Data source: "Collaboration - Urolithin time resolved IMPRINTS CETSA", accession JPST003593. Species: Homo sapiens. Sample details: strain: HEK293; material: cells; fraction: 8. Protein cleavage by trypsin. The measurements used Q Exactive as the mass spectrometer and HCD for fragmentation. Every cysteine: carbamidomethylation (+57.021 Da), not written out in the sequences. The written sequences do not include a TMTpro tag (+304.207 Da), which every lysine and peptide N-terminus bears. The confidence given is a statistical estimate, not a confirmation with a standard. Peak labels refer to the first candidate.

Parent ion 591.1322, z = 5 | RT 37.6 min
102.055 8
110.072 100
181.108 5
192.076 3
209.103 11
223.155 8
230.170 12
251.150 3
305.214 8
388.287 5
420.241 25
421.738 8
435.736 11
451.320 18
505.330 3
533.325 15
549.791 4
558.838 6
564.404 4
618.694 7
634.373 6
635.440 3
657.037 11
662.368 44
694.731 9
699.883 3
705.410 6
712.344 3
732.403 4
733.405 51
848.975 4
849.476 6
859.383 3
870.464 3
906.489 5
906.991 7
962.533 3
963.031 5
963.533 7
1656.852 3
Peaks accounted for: 451.320 = y1 +K, 564.404 = y2 +I, 635.440 = y3 +A, 618.694 = y11^3, 657.037 = y12^3 +D, 694.731 = y13^3 +I, 420.241 = b1 +D, 533.325 = b2 +L, 662.368 = b3 +E, 733.405 = b4 +A, 870.464 = b5 +H, 435.736 = b5^2, 549.791 = b7^2 +ID, 505.330 = a2, 634.373 = a3, 705.410 = a4, 181.108 = int(AH-CO), 209.103 = int(AH), 223.155 = int(HI-CO), 251.150 = int(HI), 102.055 = Imm-E, 110.072 = Imm-H, 305.214 = cleaved tag
Sequence: DLEAHIDSANKNRDEAIK
Confidence: near certain, 99%
Modified residues: only the fixed ones | Share of listed intensity explained: 81% | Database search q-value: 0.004 | Observed mass: 2950.625 Da